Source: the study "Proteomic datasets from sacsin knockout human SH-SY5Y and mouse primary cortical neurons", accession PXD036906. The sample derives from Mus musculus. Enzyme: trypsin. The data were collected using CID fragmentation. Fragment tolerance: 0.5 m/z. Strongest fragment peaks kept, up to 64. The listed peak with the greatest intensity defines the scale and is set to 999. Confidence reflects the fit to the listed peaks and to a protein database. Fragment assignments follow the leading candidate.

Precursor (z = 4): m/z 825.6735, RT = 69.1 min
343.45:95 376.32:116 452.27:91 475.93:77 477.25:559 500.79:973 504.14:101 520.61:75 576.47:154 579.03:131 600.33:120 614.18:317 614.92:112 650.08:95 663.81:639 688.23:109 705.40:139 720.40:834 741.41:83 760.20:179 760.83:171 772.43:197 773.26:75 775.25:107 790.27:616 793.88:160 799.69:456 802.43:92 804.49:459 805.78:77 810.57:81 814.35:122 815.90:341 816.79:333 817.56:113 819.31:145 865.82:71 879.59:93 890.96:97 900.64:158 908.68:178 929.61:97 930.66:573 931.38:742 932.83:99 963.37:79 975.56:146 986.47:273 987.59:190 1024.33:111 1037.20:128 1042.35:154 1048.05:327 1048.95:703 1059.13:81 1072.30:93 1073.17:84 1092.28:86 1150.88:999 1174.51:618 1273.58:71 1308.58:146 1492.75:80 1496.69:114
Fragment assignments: 376.32 -> y_1 +K[TMT6plex]; 576.47 -> y_3 +AE; 705.40 -> y_4 +E; 819.31 -> y_5 +N; 931.38 -> y_14++; 1037.20 -> y_16++ +VL; 1150.88 -> y_19++ +GVA; 805.78 -> y_20+++ +D; 343.45 -> b_1 +[TMT6plex]-L; 600.33 -> b_4 +GAE; 500.79 -> b_7++ +RED; 579.03 -> b_9++ +GV; 614.18 -> b_10++ +A; 663.81 -> b_11++ +V; 720.40 -> b_12++ +L; 890.96 -> b_15++ +PDE; 865.82 -> b_22+++; 975.56 -> b_25+++ +EAE; 802.43 -> y_5-NH3; 1273.58 -> y_9-NH3; 1308.58 -> b_11-H2O
Plausible peptides:
* [TMT6plex]-LGAEREDGVAVLPDETQGREENEAEK[TMT6plex] 99%
Modifications: a TMT 6/10/11-plex tag on the N-terminus and a TMT 6/10/11-plex tag on K26 | Calculated mass: 3298.6683 Da | Explained intensity: 41% | Source protein: Paralemmin-3 (Palm3, A2TJV2) | Position in protein: 420-445 | Organism: Mus musculus | Observed mass: 3298.665 Da | Order not fixed by the main ion series: G2-E4, R5-E6, G8-V9, P13-E15, T16-E21, A24-E25